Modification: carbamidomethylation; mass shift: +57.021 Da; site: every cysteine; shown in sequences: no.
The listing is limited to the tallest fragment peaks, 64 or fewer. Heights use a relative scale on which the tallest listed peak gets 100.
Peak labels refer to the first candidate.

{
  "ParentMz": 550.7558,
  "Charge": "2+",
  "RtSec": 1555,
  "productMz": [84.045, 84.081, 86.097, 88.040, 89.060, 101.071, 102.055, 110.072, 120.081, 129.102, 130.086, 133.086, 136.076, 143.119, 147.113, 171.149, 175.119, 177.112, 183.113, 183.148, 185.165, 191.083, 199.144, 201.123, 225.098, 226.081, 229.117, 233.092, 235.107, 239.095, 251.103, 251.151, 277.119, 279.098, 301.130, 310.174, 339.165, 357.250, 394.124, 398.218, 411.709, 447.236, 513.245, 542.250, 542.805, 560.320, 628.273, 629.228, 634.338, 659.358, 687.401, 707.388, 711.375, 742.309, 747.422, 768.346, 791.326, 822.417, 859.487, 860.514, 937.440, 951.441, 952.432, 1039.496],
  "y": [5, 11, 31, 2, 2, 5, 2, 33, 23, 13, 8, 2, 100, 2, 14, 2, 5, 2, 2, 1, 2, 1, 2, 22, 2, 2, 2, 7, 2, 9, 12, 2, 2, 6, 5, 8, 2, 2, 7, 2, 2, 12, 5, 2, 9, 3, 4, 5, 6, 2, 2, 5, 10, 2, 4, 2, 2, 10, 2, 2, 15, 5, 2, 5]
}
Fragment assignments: 84.081 imm(K-NH3), 86.097 imm(L/I), 88.040 imm(D), 110.072 imm(H), 120.081 imm(F), 129.102 y1-H2O, 130.086 y1-NH3, 136.076 imm(Y), 147.113 y1, 251.103 a2, 251.151 internal LH, 279.098 b2, 301.130 internal HY, 310.174 y2, 394.124 b3, 398.218 internal FLH, 411.709 y6++, 447.236 y3, 513.245 internal DFLH, 542.250 parent-NH3++, 560.320 y4, 707.388 y5, 791.326 b6, 822.417 y6, 937.440 y7
Assignment: YDDFLHYK (prob. 99%)
Modified residues: none
Formula: C53H69N11O15
Calculated mass: 1099.4975 Da
From protein: Dipeptidyl peptidase 1 (CTSC, P53634)

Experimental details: Organism of origin: Homo sapiens. Sample conditions: run type: fraction series; strain: Hep3B; material: cells; health: hepatocellular carcinoma; method: Q Exactive, data-dependent LC-MS/MS; fraction: fraction 1. Tandem mass spectra were obtained by HCD.